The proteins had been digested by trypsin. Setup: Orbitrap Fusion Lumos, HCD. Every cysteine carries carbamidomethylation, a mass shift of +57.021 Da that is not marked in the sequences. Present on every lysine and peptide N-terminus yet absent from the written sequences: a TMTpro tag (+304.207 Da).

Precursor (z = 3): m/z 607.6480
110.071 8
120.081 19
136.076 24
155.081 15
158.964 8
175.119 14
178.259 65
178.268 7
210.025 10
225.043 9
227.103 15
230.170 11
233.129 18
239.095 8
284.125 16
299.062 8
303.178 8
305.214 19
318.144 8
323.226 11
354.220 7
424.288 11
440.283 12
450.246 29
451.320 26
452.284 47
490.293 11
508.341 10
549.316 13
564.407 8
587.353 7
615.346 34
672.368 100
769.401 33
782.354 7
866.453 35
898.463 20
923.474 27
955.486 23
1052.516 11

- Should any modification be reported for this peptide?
  None to report.

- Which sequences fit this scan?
  FYGPEGPYGVFAGR (confidence 99%)

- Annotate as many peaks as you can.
  120.081 = imm F, 136.076 = imm Y, 155.081 = int GP, 175.119 = y1, 227.103 = int PE, 284.125 = int GPE, 303.178 = y3, 305.214 = whole tag, 318.144 = int YGP, 424.288 = a1, 450.246 = y4, 452.284 = b1, 549.316 = y5, 587.353 = a2, 615.346 = b2, 672.368 = b3, 769.401 = y7, 866.453 = y8, 898.463 = b5, 923.474 = y9, 955.486 = b6

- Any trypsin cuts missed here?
  No site was missed.